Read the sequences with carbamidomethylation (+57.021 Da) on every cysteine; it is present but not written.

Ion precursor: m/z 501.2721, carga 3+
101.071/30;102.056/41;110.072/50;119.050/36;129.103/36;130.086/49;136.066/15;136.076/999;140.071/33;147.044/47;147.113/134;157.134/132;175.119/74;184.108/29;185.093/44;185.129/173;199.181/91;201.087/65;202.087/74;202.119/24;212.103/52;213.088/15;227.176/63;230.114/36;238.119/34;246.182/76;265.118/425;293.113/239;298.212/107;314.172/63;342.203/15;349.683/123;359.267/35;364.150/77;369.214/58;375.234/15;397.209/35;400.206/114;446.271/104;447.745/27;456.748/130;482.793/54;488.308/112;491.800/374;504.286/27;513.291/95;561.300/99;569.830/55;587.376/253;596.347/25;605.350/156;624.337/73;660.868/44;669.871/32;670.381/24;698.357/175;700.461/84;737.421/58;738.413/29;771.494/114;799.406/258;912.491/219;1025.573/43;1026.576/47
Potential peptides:
1) YEALILTHDASIR, probability 99%
Modifications: none; Elemental formula: C67H108N18O21; Error: +0.6 ppm; Intensity explained: 68%; Cleavages seen: 11 of 12; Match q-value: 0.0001
Marked peaks: 136.076 imm(Y), 265.118 a2, 799.406 y7, 293.113 b2, 912.491 y8, 698.357 y6, 185.129 int. AL, 605.350 y11²⁺, 157.134 int. AL-CO, 456.748 y8²⁺, 349.683 y6²⁺, 400.206 y7²⁺, 298.212 int. ALI, 446.271 y4, 561.300 y5, 513.291 y9²⁺, 199.181 int. LI-CO, 364.150 b3, 175.119 y1, 201.087 int. EA, 227.176 int. LI, 314.172 int. EAL, 569.830 y10²⁺, 110.072 imm(H), 1026.576 y9 isotope, 660.868 y12-H2O²⁺, 1025.573 y9, 102.056 imm(E), 669.871 y12²⁺, 504.286 y9-H2O²⁺, 447.745 y8-H2O²⁺, 596.347 y11-H2O²⁺, 375.234 y3

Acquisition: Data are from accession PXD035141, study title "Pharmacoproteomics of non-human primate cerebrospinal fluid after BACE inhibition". The sample analysed here came from Macaca mulatta. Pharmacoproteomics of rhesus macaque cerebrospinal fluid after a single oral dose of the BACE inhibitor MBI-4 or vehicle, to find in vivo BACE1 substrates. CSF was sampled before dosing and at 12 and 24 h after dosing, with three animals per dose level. The digesting enzyme was trypsin. Acquisition details: instrument Q Exactive, fragmentation HCD.